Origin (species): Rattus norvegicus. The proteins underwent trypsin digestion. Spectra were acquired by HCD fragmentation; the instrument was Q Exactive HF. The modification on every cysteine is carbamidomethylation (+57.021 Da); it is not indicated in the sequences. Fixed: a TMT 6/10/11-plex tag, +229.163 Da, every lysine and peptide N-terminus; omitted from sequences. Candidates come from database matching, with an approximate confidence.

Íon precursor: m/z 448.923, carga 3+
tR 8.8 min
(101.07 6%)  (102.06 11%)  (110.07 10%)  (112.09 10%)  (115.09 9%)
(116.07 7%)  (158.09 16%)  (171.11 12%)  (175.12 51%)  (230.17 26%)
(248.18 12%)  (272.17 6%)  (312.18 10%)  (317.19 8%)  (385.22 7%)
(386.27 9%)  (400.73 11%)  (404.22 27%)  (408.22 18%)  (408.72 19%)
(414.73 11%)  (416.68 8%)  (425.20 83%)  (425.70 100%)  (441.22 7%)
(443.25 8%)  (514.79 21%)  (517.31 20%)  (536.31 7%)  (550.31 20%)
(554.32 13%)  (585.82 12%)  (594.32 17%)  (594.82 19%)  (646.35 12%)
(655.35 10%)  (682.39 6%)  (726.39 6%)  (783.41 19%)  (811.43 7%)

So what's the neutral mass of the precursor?
By the relation M = (m/z − 1.00728) × 3, M is 1343.747 Da.

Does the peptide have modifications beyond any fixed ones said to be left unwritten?
No reportable modification.

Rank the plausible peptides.
1. RQGQELSAAR: high

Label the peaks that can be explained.
immonium Q = 101.07 | immonium E = 102.06 | immonium R-NH3 = 112.09 | y1-NH3 = 158.09 | y1 = 175.12 | whole tag = 230.17 | y3 = 317.19 | b1 = 386.27 | y4 = 404.22 | b5++ = 414.73 | p-NH3+++ = 443.25 | b7++ = 514.79 | y5 = 517.31 | b8++ = 550.31 | b9++ = 585.82 | y6 = 646.35 | b4-NH3 = 682.39 | b5-NH3 = 811.43